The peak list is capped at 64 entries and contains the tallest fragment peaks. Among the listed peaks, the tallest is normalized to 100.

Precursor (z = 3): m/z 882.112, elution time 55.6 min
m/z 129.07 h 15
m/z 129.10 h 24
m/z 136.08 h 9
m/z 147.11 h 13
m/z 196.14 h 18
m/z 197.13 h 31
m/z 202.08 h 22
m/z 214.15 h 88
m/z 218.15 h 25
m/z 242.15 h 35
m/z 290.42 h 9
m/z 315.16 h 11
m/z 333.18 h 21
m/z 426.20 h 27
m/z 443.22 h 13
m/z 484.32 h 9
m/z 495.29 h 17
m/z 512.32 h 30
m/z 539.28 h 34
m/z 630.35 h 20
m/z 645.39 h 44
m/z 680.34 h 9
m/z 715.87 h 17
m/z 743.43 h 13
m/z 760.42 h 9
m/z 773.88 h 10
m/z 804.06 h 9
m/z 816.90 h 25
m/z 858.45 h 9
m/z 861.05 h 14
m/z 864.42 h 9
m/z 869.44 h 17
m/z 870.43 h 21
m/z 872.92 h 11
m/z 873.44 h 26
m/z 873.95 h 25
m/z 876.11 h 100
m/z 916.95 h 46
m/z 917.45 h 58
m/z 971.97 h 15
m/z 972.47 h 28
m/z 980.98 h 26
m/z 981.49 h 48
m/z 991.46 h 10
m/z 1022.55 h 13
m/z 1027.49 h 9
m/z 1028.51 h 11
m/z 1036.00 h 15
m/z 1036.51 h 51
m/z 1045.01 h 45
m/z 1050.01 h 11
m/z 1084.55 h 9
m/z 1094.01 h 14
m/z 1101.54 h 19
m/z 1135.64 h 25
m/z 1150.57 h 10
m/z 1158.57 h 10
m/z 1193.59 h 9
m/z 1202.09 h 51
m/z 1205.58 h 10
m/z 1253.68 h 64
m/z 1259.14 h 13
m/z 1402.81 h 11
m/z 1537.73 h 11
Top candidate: QISNLQQSISDAEQRGEN(+0.98)ALKDAK - confident, 98%
Modified residues: deamidation on N18; Elemental formula: C108H182N34O43; Theoretical neutral mass: 2643.3100 Da; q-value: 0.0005; From protein: Keratin, type II cytoskeletal 1 (KRT1, P04264); Position in protein: 418-441; Taxon: Homo sapiens; Order taken from the database: Q1-I2, S10-D11, E13-E17, L20-K21
Ion assignments:
- 129.10: y1-H2O+
- 147.11: y1+
- 202.08: internal SN
- 214.15: a2+
- 218.15: y2+
- 242.15: b2+
- 315.16: y3-H2O+
- 333.18: y3+
- 426.20: b4-NH3+
- 443.22: b4+
- 539.28: b5-NH3+
- 645.39: y6+
- 680.34: y12++
- 715.87: y13++
- 760.42: y7+
- 816.90: y15++
- 864.42: y16-H2O++
- 869.44: b16-H2O++
- 873.44: y16++
- 876.11: prec-H2O+++
- 916.95: y17++
- 917.45: y17++ 13C
- 971.97: y18-H2O++
- 972.47: y18-NH3++
- 980.98: y18++
- 981.49: y18++ 13C
- 991.46: b18-H2O++
- 1036.00: b19++
- 1036.51: y19-NH3++
- 1045.01: y19++
- 1101.54: y20++
- 1158.57: y21++
- 1193.59: y22-NH3++
- 1202.09: y22++
- 1205.58: b22-NH3++

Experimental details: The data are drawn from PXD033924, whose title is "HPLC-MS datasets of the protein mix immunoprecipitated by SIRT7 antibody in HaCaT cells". Species: Homo sapiens. Protease used: trypsin. MS2 spectra: HCD, acquired on Orbitrap Fusion.